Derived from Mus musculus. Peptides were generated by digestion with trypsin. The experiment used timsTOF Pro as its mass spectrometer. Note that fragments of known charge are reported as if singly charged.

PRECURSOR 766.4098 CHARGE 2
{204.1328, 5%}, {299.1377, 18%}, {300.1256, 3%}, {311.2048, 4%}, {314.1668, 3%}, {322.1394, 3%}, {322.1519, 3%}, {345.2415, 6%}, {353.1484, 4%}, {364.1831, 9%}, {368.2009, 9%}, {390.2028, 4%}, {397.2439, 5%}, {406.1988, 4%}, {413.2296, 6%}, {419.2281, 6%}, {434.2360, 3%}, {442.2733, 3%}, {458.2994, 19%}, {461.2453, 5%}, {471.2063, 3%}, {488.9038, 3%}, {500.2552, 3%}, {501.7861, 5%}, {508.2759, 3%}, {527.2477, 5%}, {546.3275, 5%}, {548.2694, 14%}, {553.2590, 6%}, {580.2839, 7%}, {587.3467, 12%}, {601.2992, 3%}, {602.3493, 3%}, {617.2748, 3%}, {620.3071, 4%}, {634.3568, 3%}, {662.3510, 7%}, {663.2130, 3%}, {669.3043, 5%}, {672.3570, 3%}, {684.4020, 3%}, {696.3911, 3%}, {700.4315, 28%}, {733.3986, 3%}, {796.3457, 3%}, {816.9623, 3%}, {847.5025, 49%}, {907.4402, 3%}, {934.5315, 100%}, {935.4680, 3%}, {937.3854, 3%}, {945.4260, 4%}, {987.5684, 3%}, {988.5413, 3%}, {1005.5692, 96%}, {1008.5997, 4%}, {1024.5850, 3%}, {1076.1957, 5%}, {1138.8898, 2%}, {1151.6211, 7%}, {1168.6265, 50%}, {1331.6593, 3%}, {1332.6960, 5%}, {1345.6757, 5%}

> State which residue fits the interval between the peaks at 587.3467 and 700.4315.
The residue mass of leucine or isoleucine (L/I) is 113.0841, which matches the gap of 113.0848.

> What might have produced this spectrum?
SLYYASFLEALVR, probability 0.99

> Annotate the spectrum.
ion	m/z
y5	587.3467
y6	700.4315
y7	847.5025
y8	934.5315
y9	1005.5692
y10	1168.6265
b3	364.1831
b4	527.2477
y9-H2O	987.5684
y9-NH3	988.5413
LEA internal	314.1668
YAS internal	322.1394
FLE internal	390.2028
ASFL internal	419.2281

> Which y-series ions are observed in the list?
y5, y6, y7, y8, y9 and y10.

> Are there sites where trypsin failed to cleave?
Count: 0.

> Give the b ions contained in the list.
b3 and b4.

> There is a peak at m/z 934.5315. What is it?
Ion y8 is the peak at m/z 934.5315: the last 8 residues (SFLEALVR), charge 1+.